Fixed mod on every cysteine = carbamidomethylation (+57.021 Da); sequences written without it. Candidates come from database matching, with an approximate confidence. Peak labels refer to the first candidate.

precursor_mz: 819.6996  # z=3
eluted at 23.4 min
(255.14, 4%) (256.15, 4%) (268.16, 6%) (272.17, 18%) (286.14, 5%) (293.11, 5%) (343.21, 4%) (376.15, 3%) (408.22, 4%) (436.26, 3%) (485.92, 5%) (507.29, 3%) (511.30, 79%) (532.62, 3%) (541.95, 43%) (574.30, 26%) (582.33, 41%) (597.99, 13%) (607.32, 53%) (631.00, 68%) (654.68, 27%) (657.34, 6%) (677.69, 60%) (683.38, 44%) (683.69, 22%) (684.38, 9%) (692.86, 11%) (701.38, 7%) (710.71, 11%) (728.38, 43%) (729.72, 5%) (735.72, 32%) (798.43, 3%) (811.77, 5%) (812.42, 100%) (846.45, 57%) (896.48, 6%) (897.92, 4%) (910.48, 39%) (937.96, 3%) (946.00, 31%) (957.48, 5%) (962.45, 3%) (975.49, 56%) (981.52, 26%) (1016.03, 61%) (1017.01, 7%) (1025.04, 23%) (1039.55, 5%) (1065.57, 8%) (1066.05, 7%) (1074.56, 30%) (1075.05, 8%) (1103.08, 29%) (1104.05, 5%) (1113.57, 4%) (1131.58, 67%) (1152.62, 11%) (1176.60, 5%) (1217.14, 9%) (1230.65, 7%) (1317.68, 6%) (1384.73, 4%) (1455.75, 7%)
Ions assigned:
* 286.14 = b3
* 897.92 = y16²⁺
* 962.45 = y17²⁺
Candidate: VADTM[Oxidation]ESFTVAGIDSTHDEM[Oxidation]LR
Est. probability: 60%
Neutral mass: 2456.077 Da
Probably mixed in: RGQGPETTIVHHAAPAPVAASVGVEYTAPAAPR [z=4] - y2 272.17, y3 343.21, y5 511.30, y6 582.33, y7 683.38, y8 846.45, y9 975.49, b10 1039.55, y10 1074.56, y11 1131.58, y12 1230.65, y13 1317.68, b14 1455.75

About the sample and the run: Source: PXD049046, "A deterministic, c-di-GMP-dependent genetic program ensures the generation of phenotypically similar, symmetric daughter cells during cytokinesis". Sample source (organism): Myxococcus xanthus. Conditions of this sample: material: cells; treatment: biotin 100 µM and cephalexin 35 µg/ml; time: 4 h; medium: 1% CTT liquid medium; extract: streptavidin enrichment of biotinylated proteins, on-bead tryptic digest. Digestion protease: trypsin. For these measurements the instrument was Orbitrap Exploris 480 and fragmentation was done by HCD.